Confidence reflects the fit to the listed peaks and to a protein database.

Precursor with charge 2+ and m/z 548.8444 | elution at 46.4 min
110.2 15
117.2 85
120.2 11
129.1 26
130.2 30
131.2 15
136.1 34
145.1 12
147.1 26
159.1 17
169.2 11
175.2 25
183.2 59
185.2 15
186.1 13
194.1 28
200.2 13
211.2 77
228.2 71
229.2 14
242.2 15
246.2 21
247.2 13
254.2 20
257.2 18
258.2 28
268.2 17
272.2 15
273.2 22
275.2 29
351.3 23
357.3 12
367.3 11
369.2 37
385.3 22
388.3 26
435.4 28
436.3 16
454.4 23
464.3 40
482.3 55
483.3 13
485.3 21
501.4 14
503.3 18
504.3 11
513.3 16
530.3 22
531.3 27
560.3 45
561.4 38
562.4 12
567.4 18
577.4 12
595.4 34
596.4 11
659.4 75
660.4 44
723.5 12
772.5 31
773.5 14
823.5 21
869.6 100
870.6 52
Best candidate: VQPLGTLIQK (almost certain, 99%)
Mods: none
Elemental formula: C50H89N13O14
Explained intensity: 38%
Cleavages seen: 7 of 9
Protein: Uncharacterized protein (Tb09.160.3260, Q38F77)
Residues: 357-366
Order not fixed by the main ion series: V1-Q2, G5-T6
Assigned peaks: y8 = 869.6, b2-NH3 = 211.2, y6 = 659.4, b2 = 228.2, y8 13C = 870.6, y7 = 772.5, y1-NH3 = 130.2, y2 = 275.2, y8++ = 435.4, y2-NH3 = 258.2, y3 = 388.3, y1-H2O = 129.1, y1 = 147.1, y2-H2O = 257.2, y4 = 501.4, y7 13C = 773.5, a2 = 200.2

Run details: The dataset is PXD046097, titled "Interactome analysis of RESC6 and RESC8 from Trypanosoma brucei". Material from Trypanosoma brucei was analysed. Conditions of this sample: strain: procyclic form 29-13; material: mitochondrial extract; extract: streptavidin pulldown of biotinylated proteins; genotype: RESC6-TurboID, RESC14 RNAi. Cleaved with trypsin. Mass spectrometer Orbitrap Fusion Lumos, fragmentation HCD. Fragment tolerance: 0.5 m/z.